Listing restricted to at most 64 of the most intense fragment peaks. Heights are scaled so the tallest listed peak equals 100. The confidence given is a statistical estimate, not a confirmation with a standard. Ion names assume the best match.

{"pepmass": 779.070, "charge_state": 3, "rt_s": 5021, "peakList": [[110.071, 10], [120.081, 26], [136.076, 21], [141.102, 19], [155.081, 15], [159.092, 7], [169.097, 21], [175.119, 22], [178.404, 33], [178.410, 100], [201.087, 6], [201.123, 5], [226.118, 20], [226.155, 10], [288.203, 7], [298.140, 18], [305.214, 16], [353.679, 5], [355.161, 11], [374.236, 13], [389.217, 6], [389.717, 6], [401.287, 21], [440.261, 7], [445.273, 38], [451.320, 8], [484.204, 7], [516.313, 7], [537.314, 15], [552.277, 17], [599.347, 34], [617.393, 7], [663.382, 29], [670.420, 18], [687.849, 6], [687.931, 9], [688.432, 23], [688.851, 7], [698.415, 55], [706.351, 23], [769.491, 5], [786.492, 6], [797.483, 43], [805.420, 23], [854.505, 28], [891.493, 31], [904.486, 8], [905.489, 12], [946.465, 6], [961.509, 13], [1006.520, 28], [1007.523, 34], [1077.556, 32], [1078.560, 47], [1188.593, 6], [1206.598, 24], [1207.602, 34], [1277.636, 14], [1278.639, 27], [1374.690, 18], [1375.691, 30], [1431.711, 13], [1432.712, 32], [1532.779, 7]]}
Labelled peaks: 120.081 (F immonium); 175.119 (y1); 226.118 (int GPA); 288.203 (y2); 298.140 (int PAE); 305.214 (whole tag); 355.161 (int GPAE); 401.287 (y3); 484.204 (int PAEAD); 516.313 (y4); 663.382 (y5); 687.849 (y12(2+)); 706.351 (b4); 805.420 (b5); 891.493 (y7); 904.486 (b6); 961.509 (b7); 1006.520 (y8); 1007.523 (y8 M+1); 1077.556 (y9); 1188.593 (y10-H2O); 1206.598 (y10); 1207.602 (y10 M+1); 1277.636 (y11); 1374.690 (y12); 1431.711 (y13)
Proposed sequence: (tmtpro)-C(cam)AP(ox)GVVGPAEADIDFDIIR, probability 30%
Precursor neutral mass: 2334.188 Da

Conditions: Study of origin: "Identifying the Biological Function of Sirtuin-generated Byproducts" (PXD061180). Organism: Homo sapiens. Experimental condition: strain: HCT116; material: cell lysate; extract: soluble fraction after 48-58 °C heat gradient; multiplexed treatments: water control, O-acetyl-ADP-ribose, ADP-ribose, nicotinamide, NAD, AMP (1 mM each). Protease: trypsin. MS2 spectra: HCD, acquired on Orbitrap Fusion Lumos.